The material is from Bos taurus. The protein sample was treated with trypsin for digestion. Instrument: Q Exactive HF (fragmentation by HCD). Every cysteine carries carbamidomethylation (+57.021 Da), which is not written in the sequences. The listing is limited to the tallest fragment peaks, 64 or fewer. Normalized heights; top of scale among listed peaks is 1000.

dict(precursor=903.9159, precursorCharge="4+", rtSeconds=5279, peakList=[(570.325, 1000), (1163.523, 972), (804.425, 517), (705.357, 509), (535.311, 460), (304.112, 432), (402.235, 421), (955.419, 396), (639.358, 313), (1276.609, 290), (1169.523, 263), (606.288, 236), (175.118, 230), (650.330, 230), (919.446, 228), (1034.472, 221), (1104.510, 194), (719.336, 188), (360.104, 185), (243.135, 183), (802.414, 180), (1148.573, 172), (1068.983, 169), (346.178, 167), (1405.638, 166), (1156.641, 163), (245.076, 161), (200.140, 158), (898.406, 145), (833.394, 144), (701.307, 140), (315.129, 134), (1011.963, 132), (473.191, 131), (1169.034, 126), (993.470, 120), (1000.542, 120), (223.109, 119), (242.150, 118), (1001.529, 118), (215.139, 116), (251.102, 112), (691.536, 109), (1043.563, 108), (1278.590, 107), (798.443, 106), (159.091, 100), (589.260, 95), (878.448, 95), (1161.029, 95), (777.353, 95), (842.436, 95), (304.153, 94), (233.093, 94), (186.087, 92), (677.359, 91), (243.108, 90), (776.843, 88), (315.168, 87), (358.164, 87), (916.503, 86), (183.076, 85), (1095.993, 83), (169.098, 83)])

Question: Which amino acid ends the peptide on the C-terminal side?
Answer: R (arginine).

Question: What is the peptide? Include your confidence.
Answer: {"KADYQVVDDEIEANIDEIDISEDDIDDGFRR": "99%"}

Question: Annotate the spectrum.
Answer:
ion	m/z
y1	175.12
internal-AN	186.09
b2	200.14
internal-EI-CO	215.14
internal-EI	243.14
internal-DE	245.08
internal-EAN	315.13
b3	315.17
internal-DEI	358.16
internal-DDE	360.10
internal-DDEI	473.19
y4	535.31
b5-NH3	589.26
b5	606.29
y5	650.33
a6	677.36
b6	705.36
y12²⁺	719.34
y13²⁺	776.84
b7	804.43
y14²⁺	833.39
y7	878.45
b8	919.45
y16²⁺	955.42
y8	993.47
y17²⁺	1011.96
b9	1034.47
y18²⁺	1068.98
y19-NH3²⁺	1095.99
y19²⁺	1104.51
b10	1163.52
y20²⁺	1169.03
b11	1276.61
b12	1405.64

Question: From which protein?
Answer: Calpain-2 catalytic subunit (CAPN2, Q27971), residues 506 to 536.

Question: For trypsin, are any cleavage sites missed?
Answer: Count: 2. Location: after K1 and R30.